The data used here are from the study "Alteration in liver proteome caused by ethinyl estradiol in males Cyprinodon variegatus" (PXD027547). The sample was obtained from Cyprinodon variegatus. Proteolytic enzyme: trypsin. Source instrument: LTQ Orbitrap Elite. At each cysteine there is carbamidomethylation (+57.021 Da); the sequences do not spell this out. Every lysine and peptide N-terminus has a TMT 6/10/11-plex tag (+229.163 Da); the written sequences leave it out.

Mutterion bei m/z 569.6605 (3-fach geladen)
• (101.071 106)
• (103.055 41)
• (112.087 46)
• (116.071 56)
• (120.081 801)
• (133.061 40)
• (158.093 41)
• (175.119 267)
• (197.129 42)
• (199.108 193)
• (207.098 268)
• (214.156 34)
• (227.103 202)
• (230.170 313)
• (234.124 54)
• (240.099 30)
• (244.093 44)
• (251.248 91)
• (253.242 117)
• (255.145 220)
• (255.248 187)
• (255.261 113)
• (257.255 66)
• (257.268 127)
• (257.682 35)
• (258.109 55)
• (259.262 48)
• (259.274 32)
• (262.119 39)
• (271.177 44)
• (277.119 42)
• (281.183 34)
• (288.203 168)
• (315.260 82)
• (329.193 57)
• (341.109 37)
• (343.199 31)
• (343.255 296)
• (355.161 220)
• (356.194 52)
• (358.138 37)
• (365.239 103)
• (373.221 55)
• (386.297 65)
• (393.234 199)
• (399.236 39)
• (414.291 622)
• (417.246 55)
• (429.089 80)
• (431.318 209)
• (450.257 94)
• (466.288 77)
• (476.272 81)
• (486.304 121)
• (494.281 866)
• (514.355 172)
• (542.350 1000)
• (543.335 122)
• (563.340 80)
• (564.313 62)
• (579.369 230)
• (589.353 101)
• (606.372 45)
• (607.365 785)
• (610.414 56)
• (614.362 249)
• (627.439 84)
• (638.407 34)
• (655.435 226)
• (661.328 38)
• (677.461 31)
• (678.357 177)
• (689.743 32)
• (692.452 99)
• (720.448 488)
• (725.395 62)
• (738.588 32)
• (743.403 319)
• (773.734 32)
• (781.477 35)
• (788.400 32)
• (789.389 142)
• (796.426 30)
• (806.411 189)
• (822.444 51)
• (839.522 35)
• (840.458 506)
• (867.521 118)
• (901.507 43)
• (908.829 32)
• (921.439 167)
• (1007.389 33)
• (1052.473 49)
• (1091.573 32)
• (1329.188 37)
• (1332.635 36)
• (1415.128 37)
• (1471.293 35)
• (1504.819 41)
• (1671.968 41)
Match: YTILFPEQLTPR
Conf.: 99%
Modifications: only the fixed ones | Monoisotopic mass: 1705.9606 Da | Protein: aconitate hydratase (A0A3Q2DEW0) | Residues: 802-813 | Measured neutral mass: 1705.960 Da | Stretches of unproven order: T10-P11
Assigned peaks:
y1	175.119
y3	373.221
y4	486.304
y5	614.362
y6	743.403
y7	840.458
b1	393.234
b2	494.281
b3	607.365
b4	720.448
b5	867.521
y1-17	158.093
y2-17	255.145
y3-17	356.194
y6-18	725.395
y7-18	822.444
b2-18	476.272
b3-18	589.353
a1	365.239
a2	466.288
a3	579.369
a4	692.452
a5	839.522
internal TP	199.108
internal PE	227.103
internal EQ-18	240.099
internal EQ	258.109
internal QLT	343.199
internal PEQ	355.161
immonium Q	101.071
immonium R-17	112.087
immonium F	120.081
intact tag	230.170
Another precursor seems to contribute: LAQLMDQNFELR (3+), giving y2 288.203, b2 414.291, y3 417.246, b3 542.350, y4 564.313, b4 655.435, y5 678.357, y6 806.411, b6 901.507, y7 921.439